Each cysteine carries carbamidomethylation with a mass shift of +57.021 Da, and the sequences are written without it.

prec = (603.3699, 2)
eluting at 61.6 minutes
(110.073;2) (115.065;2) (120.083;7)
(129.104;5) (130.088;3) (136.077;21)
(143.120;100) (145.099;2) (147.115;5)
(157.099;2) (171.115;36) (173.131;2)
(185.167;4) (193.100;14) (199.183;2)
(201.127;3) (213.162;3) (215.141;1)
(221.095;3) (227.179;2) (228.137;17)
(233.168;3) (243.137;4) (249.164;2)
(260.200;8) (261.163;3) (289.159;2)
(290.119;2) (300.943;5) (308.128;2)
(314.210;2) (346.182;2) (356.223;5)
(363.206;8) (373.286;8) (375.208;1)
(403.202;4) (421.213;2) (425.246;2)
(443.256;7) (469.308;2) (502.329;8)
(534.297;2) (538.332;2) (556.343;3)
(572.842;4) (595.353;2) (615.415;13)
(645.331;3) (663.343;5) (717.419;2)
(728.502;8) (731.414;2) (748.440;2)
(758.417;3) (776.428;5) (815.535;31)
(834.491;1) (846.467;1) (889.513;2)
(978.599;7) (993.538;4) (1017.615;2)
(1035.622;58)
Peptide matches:
1. AVGYSILEILK: 99%
Formula: C57H96N12O16; Theoretical neutral mass: 1204.7067 Da; Precursor error: +15.3 ppm; Intensity explained: 81%; Cleavages seen: 9 of 10; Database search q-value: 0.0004; From protein: histidine kinase (walK, A0AAW9JX07); Protein positions: 299-309; Species: Carnobacterium maltaromaticum
Fragment ions: a2 at 143.120 | y9 at 1035.622 | b2 at 171.115 | y7 at 815.535 | Y immonium at 136.077 | b3 at 228.137 | int. GY-CO at 193.100 | y5 at 615.415 | y6 at 728.502 | y4 at 502.329 | y2 at 260.200 | y3 at 373.286 | y8 at 978.599 | int. SILE at 443.256 | int. ILE at 356.223 | y1 at 147.115 | y1-H2O at 129.104 | int. LE at 243.137 | int. SI at 201.127 | y1-NH3 at 130.088 | int. GY at 221.095 | int. GYS at 308.128 | int. IL at 227.179 | int. IL-CO at 199.183 | int. GYS-H2O at 290.119 | y9-H2O at 1017.615 | int. SI-CO at 173.131 | int. GYSI at 421.213 | int. SIL at 314.210 | int. ILEI at 469.308 | int. VG at 157.099 | int. LE-CO at 215.141

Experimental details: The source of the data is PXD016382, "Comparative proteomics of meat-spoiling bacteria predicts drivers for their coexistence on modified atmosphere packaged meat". Experimental condition: material: bacterial cells; medium: meat simulation medium; time: exponential growth phase. The protease used was trypsin. Which instrument and fragmentation? Q Exactive HF-X and HCD.